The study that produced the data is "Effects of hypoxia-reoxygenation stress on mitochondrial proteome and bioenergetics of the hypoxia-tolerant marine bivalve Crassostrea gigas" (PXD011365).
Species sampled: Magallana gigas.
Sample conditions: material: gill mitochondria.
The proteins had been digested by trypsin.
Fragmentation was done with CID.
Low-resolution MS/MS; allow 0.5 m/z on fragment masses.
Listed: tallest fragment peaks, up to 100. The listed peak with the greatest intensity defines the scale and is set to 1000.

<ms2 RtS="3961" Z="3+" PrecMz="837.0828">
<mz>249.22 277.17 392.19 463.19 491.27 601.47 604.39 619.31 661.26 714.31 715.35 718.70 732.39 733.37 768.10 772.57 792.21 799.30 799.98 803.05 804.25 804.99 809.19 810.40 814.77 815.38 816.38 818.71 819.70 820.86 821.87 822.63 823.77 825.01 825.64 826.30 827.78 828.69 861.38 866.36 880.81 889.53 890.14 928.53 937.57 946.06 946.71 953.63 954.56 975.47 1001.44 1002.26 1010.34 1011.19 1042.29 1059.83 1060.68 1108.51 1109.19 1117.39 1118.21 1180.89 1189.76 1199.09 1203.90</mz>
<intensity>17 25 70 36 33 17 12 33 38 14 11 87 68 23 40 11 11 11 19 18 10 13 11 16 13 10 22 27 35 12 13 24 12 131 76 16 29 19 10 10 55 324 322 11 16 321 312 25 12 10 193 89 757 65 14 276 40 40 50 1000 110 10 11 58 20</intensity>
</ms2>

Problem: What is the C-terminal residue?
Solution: It is arginine (R).

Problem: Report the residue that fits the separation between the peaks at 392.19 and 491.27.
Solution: Difference 99.08, in line with valine (V) (residue mass 99.07).

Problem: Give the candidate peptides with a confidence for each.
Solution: LYDVQIENVDLQLENNYRDR - 0.99

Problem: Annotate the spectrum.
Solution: 1117.39 is y18²⁺ | 1010.34 is y16²⁺ | 889.53 is y14²⁺ | 946.06 is y15²⁺ | 1059.83 is y17²⁺ | 1001.44 is y16-NH3²⁺ or y16-H2O²⁺ | 825.01 is y13²⁺ | 718.70 is y11²⁺ | 392.19 is b3 | 732.39 is b6 | 768.10 is y12²⁺ | 619.31 is b5 | 491.27 is b4 | 277.17 is b2 | 733.37 is b6 M+1

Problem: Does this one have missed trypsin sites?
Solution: Count: 1. Location: after R18.

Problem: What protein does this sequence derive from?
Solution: ATP synthase subunit b (A0A8W8J0D1), residues 302 to 321 (shared; other genes: 8).

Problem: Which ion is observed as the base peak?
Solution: The ion at m/z 1117.39 is y18²⁺, corresponding to the last 18 residues (DVQIENVDLQLENNYRDR), charge 2+.

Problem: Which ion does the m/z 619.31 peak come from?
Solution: m/z 619.31 is due to b5, that is, the first 5 residues (LYDVQ), charge 1+.